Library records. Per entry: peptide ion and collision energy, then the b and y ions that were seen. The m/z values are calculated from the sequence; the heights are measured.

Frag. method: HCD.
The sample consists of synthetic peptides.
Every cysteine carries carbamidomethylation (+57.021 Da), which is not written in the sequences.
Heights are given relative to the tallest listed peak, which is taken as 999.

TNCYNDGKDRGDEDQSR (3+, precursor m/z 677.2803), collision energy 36
    (175.119, 110) [y(1)+]
    (216.098, 390) [b(2)+]
    (262.151, 30) [y(2)+]
    (376.129, 150) [b(3)+]
    (390.210, 539) [y(3)+]
    (481.718, 280) [y(8)++]
    (505.237, 60) [y(4)+]
    (539.231, 130) [y(9)++]
    (631.790, 999) [y(11)++]
    (634.279, 260) [y(5)+]
    (689.303, 310) [y(12)++]
    (746.325, 729) [y(13)++]
    (806.328, 170) [y(7)+]
    (827.856, 539) [y(14)++]
    (907.872, 619) [y(15)++]
    (964.893, 40) [y(16)++]

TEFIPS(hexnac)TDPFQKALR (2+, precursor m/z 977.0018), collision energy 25
    (175.119, 20) [y(1)+]
    (231.098, 200) [b(2)+]
    (359.240, 20) [y(3)+]
    (378.166, 999) [b(3)+]
    (491.250, 330) [b(4)+]
    (731.880, 490) [y(11)++]
    (788.422, 80) [y(12)++]
    (859.515, 380) [y(7)+]
    (861.957, 80) [y(13)++]
    (974.542, 40) [y(8)+]
    (1075.589, 20) [y(9)+]
    (1462.754, 470) [y(11)+]

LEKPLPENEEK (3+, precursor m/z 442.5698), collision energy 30
    (147.113, 150) [y(1)+]
    (243.134, 140) [b(2)+]
    (276.155, 160) [y(2)+]
    (339.713, 30) [b(6)++]
    (371.229, 40) [b(3)+]
    (373.172, 380) [y(6)++]
    (405.198, 20) [y(3)+]
    (468.282, 140) [b(4)+]
    (478.240, 110) [y(8)++]
    (519.241, 300) [y(4)+]
    (542.288, 270) [y(9)++]
    (581.366, 170) [b(5)+]
    (606.809, 90) [y(10)++]
    (648.284, 260) [y(5)+]
    (745.336, 999) [y(6)+]
    (858.420, 70) [y(7)+]
    (955.473, 609) [y(8)+]

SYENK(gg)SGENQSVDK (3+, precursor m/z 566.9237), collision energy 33
    (147.113, 240) [y(1)+]
    (251.103, 729) [b(2)+]
    (262.140, 669) [y(2)+]
    (345.674, 30) [y(6)++]
    (361.208, 240) [y(3)+]
    (368.667, 20) [b(5)++]
    (380.145, 150) [b(3)+]
    (412.183, 40) [b(6)++]
    (438.707, 10) [y(8)++]
    (448.240, 679) [y(4)+]
    (482.223, 30) [y(9)++]
    (494.188, 60) [b(4)+]
    (576.299, 220) [y(5)+]
    (603.291, 340) [y(10)++]
    (660.313, 240) [y(11)++]
    (690.342, 629) [y(6)+]
    (724.834, 200) [y(12)++]
    (736.326, 80) [b(5)+]
    (806.366, 50) [y(13)++]
    (819.384, 180) [y(7)+]
    (823.358, 30) [b(6)+]
    (876.406, 789) [y(8)+]
    (880.380, 30) [b(7)+]
    (963.438, 999) [y(9)+]
    (1009.422, 20) [b(8)+]
    (1205.576, 60) [y(10)+]

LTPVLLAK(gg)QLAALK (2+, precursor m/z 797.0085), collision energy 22
    (147.113, 140) [y(1)+]
    (215.139, 40) [b(2)+]
    (260.197, 60) [y(2)+]
    (331.234, 160) [y(3)+]
    (402.271, 70) [y(4)+]
    (411.260, 30) [b(4)+]
    (524.344, 90) [b(5)+]
    (637.428, 60) [b(6)+]
    (643.414, 50) [y(6)+]
    (689.943, 999) [y(12)++]
    (708.465, 50) [b(7)+]
    (740.466, 60) [y(13)++]
    (885.552, 80) [y(7)+]
    (950.603, 30) [b(8)+]
    (956.589, 120) [y(8)+]
    (1069.673, 100) [y(9)+]
    (1182.757, 60) [y(10)+]
    (1191.746, 80) [b(10)+]
    (1262.783, 120) [b(11)+]
    (1378.878, 40) [y(12)+]
    (1446.904, 120) [b(13)+]

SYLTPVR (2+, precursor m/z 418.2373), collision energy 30
    (175.119, 190) [y(1)+]
    (251.103, 340) [b(2)+]
    (364.187, 30) [b(3)+]
    (371.240, 360) [y(3)+]
    (472.288, 480) [y(4)+]
    (585.372, 999) [y(5)+]
    (748.435, 10) [y(6)+]

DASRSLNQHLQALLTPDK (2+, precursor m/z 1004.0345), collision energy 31
    (147.113, 120) [y(1)+]
    (262.140, 120) [y(2)+]
    (359.193, 999) [y(3)+]
    (460.240, 519) [y(4)+]
    (505.244, 160) [b(9)++]
    (561.786, 120) [b(10)++]
    (573.324, 160) [y(5)+]
    (625.815, 519) [b(11)++]
    (661.334, 839) [b(12)++]
    (686.408, 120) [y(6)+]
    (717.876, 639) [b(13)++]
    (744.363, 80) [b(7)+]
    (757.445, 80) [y(7)+]
    (774.418, 360) [b(14)++]
    (824.942, 240) [b(15)++]
    (872.422, 120) [b(8)+]
    (885.504, 80) [y(8)+]
    (930.982, 120) [b(17)++]
    (946.521, 160) [y(17)++]
    (1009.481, 120) [b(9)+]
    (1122.565, 160) [b(10)+]
    (1250.624, 80) [b(11)+]
    (1321.661, 80) [b(12)+]
    (1434.745, 120) [b(13)+]
    (1547.829, 200) [b(14)+]
    (1648.877, 200) [b(15)+]

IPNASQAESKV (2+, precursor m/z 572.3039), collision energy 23
    (333.213, 111) [y(3)+]
    (513.764, 55) [b(10)++]
    (515.762, 999) [y(10)++]
    (748.384, 55) [y(7)+]
    (811.394, 111) [b(8)+]
    (898.427, 55) [b(9)+]
    (933.464, 166) [y(9)+]
    (1030.516, 111) [y(10)+]

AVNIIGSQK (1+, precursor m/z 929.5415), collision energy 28
    (147.113, 30) [y(1)+]
    (171.113, 40) [b(2)+]
    (275.171, 90) [y(2)+]
    (285.156, 649) [b(3)+]
    (362.203, 330) [y(3)+]
    (398.240, 849) [b(4)+]
    (419.225, 999) [y(4)+]
    (511.324, 220) [b(5)+]
    (532.309, 659) [y(5)+]
    (568.345, 80) [b(6)+]
    (645.393, 160) [y(6)+]
    (655.377, 150) [b(7)+]
    (759.436, 280) [y(7)+]
    (783.436, 80) [b(8)+]

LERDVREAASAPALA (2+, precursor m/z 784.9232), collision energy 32
    (203.139, 270) [y(2)+]
    (274.176, 40) [y(3)+]
    (371.229, 709) [y(4)+]
    (399.235, 130) [b(3)+]
    (442.266, 190) [y(5)+]
    (449.741, 140) [b(7)++]
    (485.259, 110) [b(8)++]
    (514.262, 999) [b(4)+]
    (520.778, 150) [b(9)++]
    (564.294, 270) [b(10)++]
    (585.809, 400) [y(12)++]
    (599.812, 410) [b(11)++]
    (648.339, 250) [b(12)++]
    (663.860, 909) [y(13)++]
    (683.857, 979) [b(13)++]
    (728.381, 90) [y(14)++]
    (740.399, 899) [b(14)++]
    (769.432, 100) [b(6)+]
    (1055.584, 849) [y(11)+]
    (1170.611, 240) [y(12)+]
    (1198.617, 100) [b(11)+]